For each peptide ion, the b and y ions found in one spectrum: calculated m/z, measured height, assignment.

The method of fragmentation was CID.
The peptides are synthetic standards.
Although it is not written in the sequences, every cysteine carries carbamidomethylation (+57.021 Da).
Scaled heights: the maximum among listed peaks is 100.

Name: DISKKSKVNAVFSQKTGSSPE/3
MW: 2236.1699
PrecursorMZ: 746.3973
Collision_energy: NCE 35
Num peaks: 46
229.1183 1 b(2)
245.1132 14 y(2)
316.1503 2 b(3)
330.1898 1 b(6)^2+
332.1452 2 y(3)
353.1743 1 y(7)^2+
417.2036 1 y(8)^2+
419.1772 1 y(4)
443.7715 2 b(8)^2+
444.2453 2 b(4)
476.1987 1 y(5)
534.2538 2 y(10)^2+
536.3115 8 b(10)^2+
572.3402 5 b(5)
577.2464 9 y(6)
583.7880 2 y(11)^2+
585.8457 19 b(11)^2+
619.3066 1 y(12)^2+
659.3723 40 b(6)
659.3799 40 b(12)^2+
676.3281 6 y(13)^2+
705.3414 10 y(7)
725.8622 9 y(14)^2+
766.9252 11 b(14)^2+
787.4672 19 b(7)
830.9727 68 b(15)^2+
833.4000 6 y(8)
833.4258 6 y(16)^2+
881.4965 6 b(16)^2+
886.5356 12 b(8)
897.4733 12 y(17)^2+
910.0073 5 b(17)^2+
920.4319 12 y(9)
961.5208 7 y(18)^2+
997.0393 100 b(19)^2+
1000.5786 2 b(9)
1045.5657 58 b(20)^2+
1061.5787 1 y(20)^2+
1067.5004 18 y(10)
1071.6157 1 b(10)
1166.5688 3 y(11)
1170.6841 1 b(11)
1237.6060 1 y(12)
1317.7526 1 b(12)
1351.6488 1 y(13)
1532.8431 1 b(14)

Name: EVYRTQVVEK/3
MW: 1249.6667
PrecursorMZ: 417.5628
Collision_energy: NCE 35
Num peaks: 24
147.1128 6 y(1)
188.1155 2 y(3)^2+
229.1183 3 b(2)
237.6497 12 y(4)^2+
276.1554 6 y(2)
325.1689 7 b(5)^2+
352.2029 7 y(6)^2+
375.2238 67 y(3)
389.1981 1 b(6)^2+
430.2534 68 y(7)^2+
438.7323 1 b(7)^2+
474.2922 100 y(4)
488.2665 1 b(8)^2+
511.7851 31 y(8)^2+
548.2827 1 b(4)
552.7878 1 b(9)^2+
561.3193 1 y(9)^2+
602.3508 5 y(5)
649.3304 3 b(5)
703.3985 7 y(6)
777.3890 1 b(6)
859.4996 2 y(7)
876.4574 1 b(7)
975.5258 1 b(8)

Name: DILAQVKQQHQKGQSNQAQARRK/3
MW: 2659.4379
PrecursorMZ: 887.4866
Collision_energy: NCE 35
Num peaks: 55
265.6797 1 y(4)^2+
303.2139 1 y(2)
329.7090 1 y(5)^2+
342.2024 5 b(3)
365.2275 1 y(6)^2+
413.2395 4 b(4)
429.2568 1 y(7)^2+
448.7636 1 b(8)^2+
459.3150 1 y(3)
486.2783 1 y(8)^2+
529.7943 3 y(9)^2+
530.3521 3 y(4)
541.2980 2 b(5)
581.3224 1 b(10)^2+
593.8236 1 y(10)^2+
622.3344 8 y(11)^2+
640.3665 4 b(6)
645.3517 1 b(11)^2+
658.4107 1 y(5)
686.3818 8 y(12)^2+
709.3992 1 b(12)^2+
729.4478 1 y(6)
737.9099 1 b(13)^2+
750.4111 7 y(13)^2+
801.9391 1 b(14)^2+
818.9406 21 y(14)^2+
845.4552 100 b(15)^2+
857.5064 1 y(7)
896.5200 1 b(8)
902.4766 1 b(16)^2+
946.9991 42 y(16)^2+
966.5059 1 b(17)^2+
971.5493 1 y(8)
1011.0466 52 y(17)^2+
1024.5786 2 b(9)
1058.5814 1 y(9)
1060.5808 40 y(18)^2+
1066.0538 2 b(19)^2+
1101.5724 1 b(20)^2+
1124.6101 30 y(19)^2+
1160.1287 35 y(20)^2+
1161.6375 9 b(10)
1179.6229 2 b(21)^2+
1216.6707 13 y(21)^2+
1243.6614 1 y(11)
1289.6960 2 b(11)
1371.7563 1 y(12)
1417.7910 2 b(12)
1474.8125 1 b(13)
1499.8149 1 y(13)
1602.8711 1 b(14)
1636.8739 1 y(14)
1689.9031 1 b(15)
1764.9325 1 y(15)
1803.9460 1 b(16)

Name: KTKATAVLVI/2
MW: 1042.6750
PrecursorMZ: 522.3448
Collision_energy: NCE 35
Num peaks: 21
230.1499 2 b(2)
231.1703 9 y(2)
301.1870 1 b(6)^2+
344.2544 2 y(3)
350.7213 2 b(7)^2+
358.2449 2 b(3)
407.2633 20 b(8)^2+
407.7735 20 y(8)^2+
429.2820 2 b(4)
443.3228 38 y(4)
456.7975 100 b(9)^2+
514.3599 5 y(5)
530.3297 2 b(5)
601.3668 3 b(6)
615.4076 1 y(6)
686.4447 1 y(7)
700.4352 18 b(7)
813.5193 27 b(8)
814.5397 11 y(8)
912.5877 5 b(9)
915.5873 4 y(9)

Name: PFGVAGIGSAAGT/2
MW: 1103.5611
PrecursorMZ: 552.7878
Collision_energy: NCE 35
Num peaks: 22
177.0870 2 y(2)
245.1284 1 b(2)
248.1241 2 y(3)
302.1499 2 b(3)
319.1612 2 y(4)
401.2183 14 b(4)
406.1932 5 y(5)
463.2147 62 y(6)
472.2554 15 b(5)
529.2769 7 b(6)
576.2988 5 y(7)
633.3203 13 y(8)
642.3610 100 b(7)
699.3824 7 b(8)
704.3574 17 y(9)
786.4145 5 b(9)
803.4258 1 y(10)
857.4516 10 b(10)
860.4472 1 y(11)
928.4887 18 b(11)
985.5101 8 b(12)
1007.5156 1 y(12)

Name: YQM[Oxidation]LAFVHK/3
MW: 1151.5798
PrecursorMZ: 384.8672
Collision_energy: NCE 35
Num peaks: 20
142.5895 1 y(2)^2+
147.1128 16 y(1)
192.1237 3 y(3)^2+
265.6579 38 y(4)^2+
284.1717 13 y(2)
292.1292 17 b(2)
301.1765 6 y(5)^2+
357.7185 14 y(6)^2+
431.2362 43 y(7)^2+
439.1646 15 b(3)
495.2655 23 y(8)^2+
503.7444 14 b(8)^2+
530.3085 100 y(4)
552.2487 66 b(4)
601.3456 12 y(5)
623.2858 23 b(5)
714.4297 1 y(6)
770.3542 5 b(6)
861.4651 1 y(7)
869.4226 1 b(7)

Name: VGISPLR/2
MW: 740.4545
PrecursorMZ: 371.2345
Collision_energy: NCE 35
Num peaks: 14
157.0972 12 b(2)
175.1190 2 y(1)
236.6475 1 y(4)^2+
270.1812 22 b(3)
288.2030 1 y(2)
293.1896 35 y(5)^2+
321.7003 1 y(6)^2+
357.2133 11 b(4)
385.2558 34 y(3)
454.2660 1 b(5)
472.2878 100 y(4)
567.3501 2 b(6)
585.3719 41 y(5)
642.3933 37 y(6)

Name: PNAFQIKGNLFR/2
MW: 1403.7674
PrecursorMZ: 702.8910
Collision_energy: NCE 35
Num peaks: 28
212.1030 7 b(2)
283.1401 20 b(3)
322.1874 7 y(2)
400.2267 1 b(7)^2+
424.2610 1 y(7)^2+
430.2085 11 b(4)
435.2714 5 y(3)
488.2903 1 y(8)^2+
542.3009 12 b(10)^2+
549.3143 10 y(4)
558.2671 19 b(5)
561.8246 13 y(9)^2+
597.3431 19 y(10)^2+
606.3358 90 y(5)
615.8351 1 b(11)^2+
654.3646 39 y(11)^2+
671.3511 100 b(6)
734.4308 67 y(6)
799.4461 14 b(7)
847.5148 45 y(7)
856.4676 3 b(8)
970.5105 3 b(9)
975.5734 39 y(8)
1083.5946 6 b(10)
1122.6418 19 y(9)
1193.6790 12 y(10)
1230.6630 18 b(11)
1307.7219 2 y(11)

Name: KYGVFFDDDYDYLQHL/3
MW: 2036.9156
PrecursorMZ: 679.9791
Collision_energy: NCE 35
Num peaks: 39
199.1133 3 y(3)^2+
269.1608 22 y(2)
292.1656 5 b(2)
298.1656 3 b(5)^2+
337.1870 11 y(5)^2+
349.1870 7 b(3)
397.2194 22 y(3)
429.2133 8 b(7)^2+
448.2554 36 b(4)
476.2322 25 y(7)^2+
510.3035 84 y(4)
544.2402 32 b(9)^2+
591.2591 16 y(9)^2+
595.3239 35 b(5)
625.7719 25 b(10)^2+
648.7726 34 y(10)^2+
673.3668 37 y(5)
683.2853 1 b(11)^2+
722.3068 14 y(11)^2+
742.3923 29 b(6)
764.8170 42 b(12)^2+
788.3937 100 y(6)
795.8410 23 y(12)^2+
821.3590 28 b(13)^2+
845.3752 5 y(13)^2+
857.4192 17 b(7)
885.3883 25 b(14)^2+
951.4570 21 y(7)
953.9178 40 b(15)^2+
955.4176 24 y(15)^2+
972.4462 8 b(8)
1066.4840 6 y(8)
1087.4731 26 b(9)
1181.5110 1 y(9)
1250.5364 5 b(10)
1296.5378 1 y(10)
1365.5634 7 b(11)
1528.6267 1 b(12)
1641.7108 1 b(13)

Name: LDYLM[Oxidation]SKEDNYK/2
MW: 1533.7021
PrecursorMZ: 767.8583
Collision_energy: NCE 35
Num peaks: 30
229.1183 1 b(2)
310.1761 3 y(2)
392.1816 10 b(3)
424.2191 12 y(3)
434.2177 1 b(7)^2+
442.2114 1 y(7)^2+
498.7390 1 b(8)^2+
505.2657 3 b(4)
515.7291 5 y(8)^2+
539.2460 10 y(4)
556.2524 1 b(9)^2+
572.2712 5 y(9)^2+
613.2739 3 b(10)^2+
652.3011 4 b(5)
653.8029 100 y(10)^2+
668.2886 12 y(5)
694.8055 2 b(11)^2+
711.3163 10 y(11)^2+
739.3331 2 b(6)
796.3835 6 y(6)
867.4280 3 b(7)
883.4156 27 y(7)
996.4706 4 b(8)
1030.4509 19 y(8)
1111.4976 13 b(9)
1143.5350 5 y(9)
1225.5405 4 b(10)
1306.5984 1 y(10)
1388.6039 4 b(11)
1421.6254 1 y(11)

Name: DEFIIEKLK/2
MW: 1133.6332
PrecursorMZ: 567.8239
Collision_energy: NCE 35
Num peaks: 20
245.0768 26 b(2)
259.1708 1 y(4)^2+
260.1969 6 y(2)
372.2549 3 y(6)^2+
388.2918 19 y(3)
392.1452 38 b(3)
438.2291 1 b(7)^2+
445.7891 65 y(7)^2+
494.7711 1 b(8)^2+
505.2293 22 b(4)
510.3104 48 y(8)^2+
517.3344 33 y(4)
618.3134 8 b(5)
630.4185 100 y(5)
743.5026 54 y(6)
747.3560 14 b(6)
875.4509 5 b(7)
890.5710 47 y(7)
988.5350 19 b(8)
1019.6136 1 y(8)

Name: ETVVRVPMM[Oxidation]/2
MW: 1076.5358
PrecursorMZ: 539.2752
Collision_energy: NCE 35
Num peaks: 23
166.0532 8 y(1)
231.0975 3 b(2)
293.1714 1 b(5)^2+
297.0937 4 y(2)
325.1617 1 y(5)^2+
330.1660 4 b(3)
342.7056 1 b(6)^2+
374.6959 2 y(6)^2+
391.2320 1 b(7)^2+
394.1465 100 y(3)
424.2301 10 y(7)^2+
429.2344 4 b(4)
456.7522 3 b(8)^2+
474.7539 1 y(8)^2+
493.2149 27 y(4)
585.3355 5 b(5)
649.3160 61 y(5)
684.4039 20 b(6)
748.3844 23 y(6)
781.4567 1 b(7)
847.4528 11 y(7)
912.4971 6 b(8)
948.5005 1 y(8)

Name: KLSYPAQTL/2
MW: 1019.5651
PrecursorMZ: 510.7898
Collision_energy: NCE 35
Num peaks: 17
233.1496 24 y(2)
242.1863 4 b(2)
295.1708 3 b(5)^2+
329.2183 9 b(3)
361.2082 6 y(3)
394.7187 4 b(7)^2+
432.2453 6 y(4)
445.2425 100 b(8)^2+
492.2816 85 b(4)
529.2980 48 y(5)
589.3344 2 b(5)
660.3715 15 b(6)
692.3614 11 y(6)
779.3934 5 y(7)
788.4301 47 b(7)
889.4778 25 b(8)
892.4775 23 y(8)

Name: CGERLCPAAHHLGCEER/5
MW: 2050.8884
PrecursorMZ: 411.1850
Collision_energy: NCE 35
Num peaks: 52
152.5844 1 y(2)^2+
175.1190 26 y(1)
217.1057 5 y(3)^2+
218.0594 6 b(2)
252.1052 8 b(4)^2+
297.1210 25 y(4)^2+
300.8046 3 y(7)^3+
304.1616 86 y(2)
308.6472 17 b(5)^2+
325.6318 14 y(5)^2+
346.4909 25 y(8)^3+
370.1699 45 y(9)^3+
382.1738 43 y(6)^2+
384.8394 60 b(10)^3+
388.6625 100 b(6)^2+
426.1999 67 y(11)^3+
430.5257 76 b(11)^3+
433.2041 91 y(3)
437.1889 20 b(7)^2+
450.7032 17 y(7)^2+
468.2204 15 b(12)^3+
472.7075 67 b(8)^2+
479.5435 16 y(12)^3+
487.2276 65 b(13)^3+
503.2031 19 b(4)
508.2260 20 b(9)^2+
517.2382 17 y(13)^3+
519.2327 43 y(8)^2+
540.5711 41 b(14)^3+
554.7513 70 y(9)^2+
569.2719 10 y(14)^3+
576.7555 36 b(10)^2+
583.5853 17 b(15)^3+
590.2698 7 y(10)^2+
593.2348 31 y(4)
612.2860 5 y(15)^3+
616.2872 17 b(5)
626.5995 2 b(16)^3+
631.2932 6 y(16)^3+
638.7962 11 y(11)^2+
645.2850 8 b(11)^2+
650.2562 11 y(5)
718.8115 2 y(12)^2+
730.3377 5 b(13)^2+
763.3403 3 y(6)
776.3178 4 b(6)
810.3530 1 b(14)^2+
853.4041 1 y(14)^2+
900.3992 2 y(7)
917.9254 1 y(15)^2+
1015.4448 1 b(9)
1152.5037 1 b(10)